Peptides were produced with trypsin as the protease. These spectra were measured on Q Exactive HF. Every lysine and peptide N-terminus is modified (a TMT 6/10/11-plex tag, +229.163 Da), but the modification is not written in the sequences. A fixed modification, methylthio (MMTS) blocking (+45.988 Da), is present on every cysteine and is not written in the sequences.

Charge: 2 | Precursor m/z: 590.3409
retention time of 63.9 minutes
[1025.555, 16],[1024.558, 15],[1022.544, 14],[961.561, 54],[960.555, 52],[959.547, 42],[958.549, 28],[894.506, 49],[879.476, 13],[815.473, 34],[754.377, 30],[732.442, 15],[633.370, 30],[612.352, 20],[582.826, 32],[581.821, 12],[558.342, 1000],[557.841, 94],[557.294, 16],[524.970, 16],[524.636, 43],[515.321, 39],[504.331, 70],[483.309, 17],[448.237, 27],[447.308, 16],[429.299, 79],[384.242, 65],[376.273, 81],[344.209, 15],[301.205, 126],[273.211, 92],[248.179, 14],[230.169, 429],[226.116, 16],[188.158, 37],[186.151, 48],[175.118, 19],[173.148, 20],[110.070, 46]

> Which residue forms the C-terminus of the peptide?
It is lysine (K).

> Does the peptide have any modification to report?
Yes; oxidation on M2.

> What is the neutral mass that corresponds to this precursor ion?
1178.667 Da, found by subtracting 1.00728 from the m/z and multiplying the difference by 2.

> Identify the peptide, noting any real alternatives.
* AM(ox)VEGAK: firm

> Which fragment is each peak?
{"y1": 376.273, "y2": 447.308, "y3": 504.331, "y4": 633.370, "y5": 732.442, "y6": 879.476, "b1": 301.205, "b2": 448.237, "y2-H2O": 429.299, "y6-CH4SO": 815.473, "b2-CH4SO": 384.242, "b3-CH4SO": 483.309, "b4-CH4SO": 612.352, "a1": 273.211, "precursor-CH4SO^2+": 558.342, "precursor-NH3^2+": 581.821, "whole tag": 230.169}